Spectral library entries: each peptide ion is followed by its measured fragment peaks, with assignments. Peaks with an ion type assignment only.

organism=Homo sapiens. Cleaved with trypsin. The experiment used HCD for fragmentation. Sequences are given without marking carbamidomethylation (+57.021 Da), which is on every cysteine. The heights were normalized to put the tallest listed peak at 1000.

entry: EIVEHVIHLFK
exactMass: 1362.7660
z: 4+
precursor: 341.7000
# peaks
[120.081, 560] immonium F
[129.102, 950] y1-H2O
[130.086, 711] y1-NH3
[147.112, 772] y1
[294.181, 1000] y2
[348.166, 631] int VEH-H2O
[350.218, 649] int HVI
[364.233, 318] int IHL
[366.175, 697] int VEH
[407.265, 625] y3
[447.271, 835] y7++
[465.247, 323] int VEHV
[487.277, 363] int HVIH
[502.788, 327] y8-H2O++
[544.323, 484] y4
[657.406, 566] y5
[756.477, 509] y6
How sure: 90%

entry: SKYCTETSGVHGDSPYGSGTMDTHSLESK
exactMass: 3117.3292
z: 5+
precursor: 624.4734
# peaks
[110.071, 72] immonium H
[117.066, 56] int SG-CO
[129.102, 345] y1-H2O
[130.086, 52] y1-NH3
[136.076, 201] immonium Y
[145.061, 66] int SG
[147.113, 88] y1
[216.134, 178] b2
[234.144, 326] y2
[324.101, 43] int YC
[345.176, 44] y3-H2O
[363.186, 51] y3
[379.197, 47] b3
[401.208, 93] y7++
[458.721, 48] y8++
[524.242, 122] y9++
[563.303, 109] y5
[574.765, 102] y10++
[594.270, 85] y11-H2O++
[603.276, 241] y11++
[637.787, 55] y12-H2O++
[640.270, 52] b5
[646.792, 141] y12++
[666.297, 214] y13-H2O++
[675.303, 413] y13++
[700.361, 69] y6
[711.800, 101] b13++
[746.310, 370] b14-H2O++
[755.316, 1000] b14++
[801.408, 75] y7
[803.843, 43] b15++
[885.373, 47] b16++
[913.885, 43] b17++
[916.437, 108] y8
[1047.475, 64] y9
How sure: 99%

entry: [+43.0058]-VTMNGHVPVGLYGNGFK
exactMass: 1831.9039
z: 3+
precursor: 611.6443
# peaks
[129.102, 238] y1-H2O
[130.087, 106] y1-NH3
[136.076, 286] immonium Y
[143.082, 162] b1
[147.113, 145] y1
[244.130, 100] b2
[309.130, 137] int NGH
[408.198, 100] int NGHV
[522.268, 339] y5
[683.299, 124] b6
[685.332, 450] y6
[782.357, 266] b7
[795.397, 118] y15++
[845.924, 196] y16++
[855.433, 444] y8
[1051.558, 1000] y10
[1150.640, 94] y11
How sure: 99%

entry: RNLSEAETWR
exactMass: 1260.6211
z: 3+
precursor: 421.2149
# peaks
[159.092, 181] immonium W
[173.093, 57] int EA-CO
[175.120, 404] y1
[201.088, 148] int EA
[227.133, 129] b4-H2O++
[236.138, 44] b4++
[254.126, 43] b2-NH3
[271.152, 431] b2
[344.172, 84] y2-NH3
[356.242, 326] a3
[361.200, 276] y2
[384.237, 689] b3
[443.275, 51] a4
[453.259, 408] b4-H2O
[462.249, 795] y3
[471.269, 436] b4
[572.316, 247] a5
[582.301, 44] b5-H2O
[591.290, 650] y4
[600.312, 1000] b5
[643.354, 60] a6
[644.322, 198] y5-H2O
[662.327, 566] y5
[671.350, 269] b6
[773.360, 190] y6-H2O
[791.372, 189] y6
How sure: 99%